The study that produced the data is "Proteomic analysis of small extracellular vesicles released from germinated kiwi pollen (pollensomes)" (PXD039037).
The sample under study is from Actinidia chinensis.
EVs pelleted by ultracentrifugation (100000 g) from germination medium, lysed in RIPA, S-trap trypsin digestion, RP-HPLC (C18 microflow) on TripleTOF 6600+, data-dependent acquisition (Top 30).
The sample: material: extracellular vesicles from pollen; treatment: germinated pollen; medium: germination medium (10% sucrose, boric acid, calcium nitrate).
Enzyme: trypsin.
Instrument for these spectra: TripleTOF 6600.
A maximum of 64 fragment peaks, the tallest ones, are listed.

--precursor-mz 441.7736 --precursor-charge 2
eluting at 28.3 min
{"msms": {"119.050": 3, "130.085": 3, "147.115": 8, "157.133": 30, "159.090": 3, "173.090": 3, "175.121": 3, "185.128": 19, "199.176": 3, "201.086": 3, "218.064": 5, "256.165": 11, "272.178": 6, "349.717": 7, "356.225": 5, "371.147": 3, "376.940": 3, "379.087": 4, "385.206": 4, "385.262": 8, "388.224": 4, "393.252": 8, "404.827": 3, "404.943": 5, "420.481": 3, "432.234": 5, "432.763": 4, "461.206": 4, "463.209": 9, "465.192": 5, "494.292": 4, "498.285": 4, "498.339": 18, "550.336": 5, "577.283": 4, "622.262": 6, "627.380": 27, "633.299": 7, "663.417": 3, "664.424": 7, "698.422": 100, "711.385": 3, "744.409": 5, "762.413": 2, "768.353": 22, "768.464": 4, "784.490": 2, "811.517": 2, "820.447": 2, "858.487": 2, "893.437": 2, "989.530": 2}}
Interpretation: AIAEIIPR
How sure: near certain
Alternatives: none in contention
Theoretical neutral mass: 881.5335 Da | Backbone bonds with an ion: 6 of 7 | Residues the ladder does not order: I6-P7
Marked peaks: 698.422 is y6, 157.133 is a2, 627.380 is y5, 185.128 is b2, 498.339 is y4, 256.165 is b3, 385.262 is y3, 349.717 is y6++, 432.763 is precursor-H2O++, 385.206 is b4, 498.285 is b5, 175.121 is y1, 173.090 is int AE-CO, 201.086 is int AE, 811.517 is y7